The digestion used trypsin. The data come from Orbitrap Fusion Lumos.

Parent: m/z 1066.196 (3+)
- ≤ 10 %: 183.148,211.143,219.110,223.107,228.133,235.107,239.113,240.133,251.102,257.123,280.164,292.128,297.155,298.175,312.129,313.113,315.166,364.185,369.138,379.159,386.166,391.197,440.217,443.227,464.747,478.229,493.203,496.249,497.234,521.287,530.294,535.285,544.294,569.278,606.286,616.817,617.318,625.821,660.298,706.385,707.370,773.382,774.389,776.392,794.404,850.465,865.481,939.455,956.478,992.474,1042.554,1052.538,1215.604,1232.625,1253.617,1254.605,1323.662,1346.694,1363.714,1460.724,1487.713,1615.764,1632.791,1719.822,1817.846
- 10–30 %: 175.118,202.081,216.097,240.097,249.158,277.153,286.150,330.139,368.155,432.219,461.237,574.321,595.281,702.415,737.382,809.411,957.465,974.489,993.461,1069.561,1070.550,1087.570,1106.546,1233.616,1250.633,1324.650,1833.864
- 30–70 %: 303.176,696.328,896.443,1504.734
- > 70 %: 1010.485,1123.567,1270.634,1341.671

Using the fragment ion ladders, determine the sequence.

The precursor at m/z 1066.196, charge 3+, has a neutral mass of 3195.566 Da.

Stepping through the y ions from the C-terminus, beginning from water plus a proton (19.018):
y1 175.118: +156.100 = R
y2 303.176: +128.058 = Q
y3 432.219: +129.043 = E
y4 595.281: +163.062 = Y
y5 696.328: +101.047 = T
y6 809.411: +113.083 = L/I
y7 896.443: +87.032 = S
y8 1010.485: +114.042 = N
y9 1123.567: +113.082 = L/I
y10 1270.634: +147.067 = F
y11 1341.671: +71.037 = A
y12 1504.734: +163.063 = Y
y13 1632.791: +128.057 = Q
y14 1719.822: +87.031 = S
y15 1833.864: +114.042 = N
What is left from the last y ion to MH+: 1362.71 = a stretch that the mass alone does not identify

Series: b; read from: N-terminus; start: a proton (1.007):
b2 257.123: +256.116 = a mass that would fit Q + Q
b3 386.166: +129.043 = E
b? 974.489: +588.323 = a stretch that the mass alone does not identify
b? 1087.570: +113.081 = L/I
b? 1250.633: +163.063 = Y
b? 1363.714: +113.081 = L/I

Result: [256.116 Da]E[588.323 Da]LYLNSQYAFLNSLTYEQR, incomplete where a mass is shown. L = Leu or Ile.

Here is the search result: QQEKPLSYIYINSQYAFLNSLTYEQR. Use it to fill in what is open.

QQ accounts for the 256.116 gap (calc. 256.117).
KPLSY accounts for the 588.323 gap (calc. 588.327).
Whole peptide: calculated 3195.588 Da, measured 3195.566.

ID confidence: 99%
Ion assignments: 175.118 -> y(1), 303.176 -> y(2), 432.219 -> y(3), 595.281 -> y(4), 696.328 -> y(5), 809.411 -> y(6), 896.443 -> y(7), 1010.485 -> y(8), 1123.567 -> y(9), 1270.634 -> y(10), 1341.671 -> y(11), 1504.734 -> y(12), 1632.791 -> y(13), 1719.822 -> y(14), 1833.864 -> y(15), 257.123 -> b(2), 386.166 -> b(3), 974.489 -> b(8), 1087.570 -> b(9), 544.294 -> b(9)^2, 1250.633 -> b(10), 625.821 -> b(10)^2, 1363.714 -> b(11), 286.150 -> y(2)-NH3, 992.474 -> y(8)-H2O, 993.461 -> y(8)-NH3, 1106.546 -> y(9)-NH3, 1253.617 -> y(10)-NH3, 1323.662 -> y(11)-H2O, 1324.650 -> y(11)-NH3, 1487.713 -> y(12)-NH3, 1615.764 -> y(13)-NH3, 239.113 -> b(2)-H2O, 240.097 -> b(2)-NH3, 368.155 -> b(3)-H2O, 369.138 -> b(3)-NH3, 496.249 -> b(4)-H2O, 497.234 -> b(4)-NH3, 297.155 -> b(5)-H2O^2, 706.385 -> b(6)-H2O, 707.370 -> b(6)-NH3, 794.404 -> b(7)-NH3, 956.478 -> b(8)-H2O, 957.465 -> b(8)-NH3, 1069.561 -> b(9)-H2O, 1070.550 -> b(9)-NH3, 535.285 -> b(9)-H2O^2, 1232.625 -> b(10)-H2O, 1233.616 -> b(10)-NH3, 616.817 -> b(10)-H2O^2, 1346.694 -> b(11)-NH3, 1460.724 -> b(12)-NH3, 774.389 -> b(13)-NH3^2, 183.148 -> internal PL-CO, 202.081 -> internal NS, 211.143 -> internal PL, 216.097 -> internal SQ, 219.110 -> internal AF, 223.107 -> internal SY-CO, 228.133 -> internal IN, 235.107 -> internal YA, 249.158 -> internal YI-CO, 251.102 -> internal SY, 277.153 -> internal YI, 280.164 -> internal PLS-H2O, 292.128 -> internal QY, 298.175 -> internal PLS, 312.129 -> internal NSQ-H2O, 315.166 -> internal INS, 330.139 -> internal NSQ, 364.185 -> internal LSY, 379.159 -> internal SQY, 391.197 -> internal YIN, 440.217 -> internal YIY, 461.237 -> internal PLSY, 478.229 -> internal YINS, 493.203 -> internal NSQY, 574.321 -> internal PLSYI, 737.382 -> internal PLSYIY, 617.318 -> b(10)-H2O^2 13C